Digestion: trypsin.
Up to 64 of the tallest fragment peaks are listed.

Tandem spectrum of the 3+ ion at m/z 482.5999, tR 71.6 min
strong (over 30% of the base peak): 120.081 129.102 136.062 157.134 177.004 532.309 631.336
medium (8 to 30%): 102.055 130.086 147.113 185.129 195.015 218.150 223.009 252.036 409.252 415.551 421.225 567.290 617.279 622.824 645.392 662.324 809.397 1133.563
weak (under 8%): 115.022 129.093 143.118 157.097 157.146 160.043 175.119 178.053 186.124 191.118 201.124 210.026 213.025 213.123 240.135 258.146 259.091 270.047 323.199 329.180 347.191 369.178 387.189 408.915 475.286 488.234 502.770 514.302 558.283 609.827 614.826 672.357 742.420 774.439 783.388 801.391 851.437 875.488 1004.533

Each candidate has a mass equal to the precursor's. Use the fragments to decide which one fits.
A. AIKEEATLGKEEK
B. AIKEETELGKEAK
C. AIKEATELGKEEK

Final answer: B, AIKEETELGKEAK. b and y ions that find a matching peak: 8 for A, 18 for B and 7 for C.

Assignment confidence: 99%
Assigned peaks:
129.102  y1-18
157.134  a2
631.336  y11^2
532.309  y5
645.392  y6
218.150  y2
147.113  y1
102.055  immonium E
130.086  y1-17
421.225  y11^3
185.129  b2
1133.563  y10
567.290  y10^2
622.824  y11-17^2
558.283  y10-18^2
801.391  b7
186.124  int GK
323.199  y6^2
875.488  y8
258.146  y5-17^2
774.439  y7
672.357  b6
1004.533  y9
201.124  y2-17
488.234  int KEET
502.770  y9^2
783.388  b7-18
475.286  y4
329.180  y3-18
387.189  int KEE
614.826  b11^2
369.178  int KEE-18
213.123  b4-17^2
514.302  y5-18
347.191  y3
259.091  int EE